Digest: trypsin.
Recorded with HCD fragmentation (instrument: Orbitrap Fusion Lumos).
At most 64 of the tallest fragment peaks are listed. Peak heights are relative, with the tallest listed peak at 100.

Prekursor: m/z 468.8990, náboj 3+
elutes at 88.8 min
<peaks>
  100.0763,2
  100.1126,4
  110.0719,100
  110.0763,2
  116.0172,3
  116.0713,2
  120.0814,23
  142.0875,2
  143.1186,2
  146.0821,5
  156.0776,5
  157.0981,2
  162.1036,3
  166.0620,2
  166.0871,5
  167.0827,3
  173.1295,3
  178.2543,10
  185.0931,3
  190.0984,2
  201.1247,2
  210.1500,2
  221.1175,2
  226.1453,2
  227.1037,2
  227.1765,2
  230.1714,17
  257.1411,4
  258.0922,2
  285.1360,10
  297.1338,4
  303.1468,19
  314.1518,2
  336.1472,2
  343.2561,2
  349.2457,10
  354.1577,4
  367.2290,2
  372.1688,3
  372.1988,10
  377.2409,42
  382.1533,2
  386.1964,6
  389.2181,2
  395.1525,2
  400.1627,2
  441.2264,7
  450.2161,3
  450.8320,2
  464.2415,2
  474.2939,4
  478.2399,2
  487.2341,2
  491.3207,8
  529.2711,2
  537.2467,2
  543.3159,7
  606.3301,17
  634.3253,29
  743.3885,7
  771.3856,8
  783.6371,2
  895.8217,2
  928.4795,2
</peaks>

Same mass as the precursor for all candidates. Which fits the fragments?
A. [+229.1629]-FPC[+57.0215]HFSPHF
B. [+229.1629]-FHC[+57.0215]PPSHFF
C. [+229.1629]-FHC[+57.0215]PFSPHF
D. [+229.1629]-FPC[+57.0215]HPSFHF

D, that is, [+229.1629]-FPC[+57.0215]HPSFHF. Match counts for b and y ions: 8 for A, 7 for B, 6 for C and 10 for D.

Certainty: 99%
Peaks accounted for: 166.09 is y1+; 303.15 is y2+; 450.22 is y3+; 537.25 is y4+; 377.24 is b1+; 474.29 is b2+; 634.33 is b3+; 771.39 is b4+; 386.20 is b4++; 478.24 is b6++; 285.14 is y2-H2O+; 349.25 is a1+; 606.33 is a3+; 743.39 is a4+; 157.10 is int. PS-CO; 167.08 is int. PS-H2O; 185.09 is int. PS; 258.09 is int. PC[+57.0215]; 354.16 is int. SFH-H2O; 372.17 is int. SFH; 395.15 is int. PC[+57.0215]H; 110.07 is imm(H); 120.08 is imm(F); 230.17 is whole tag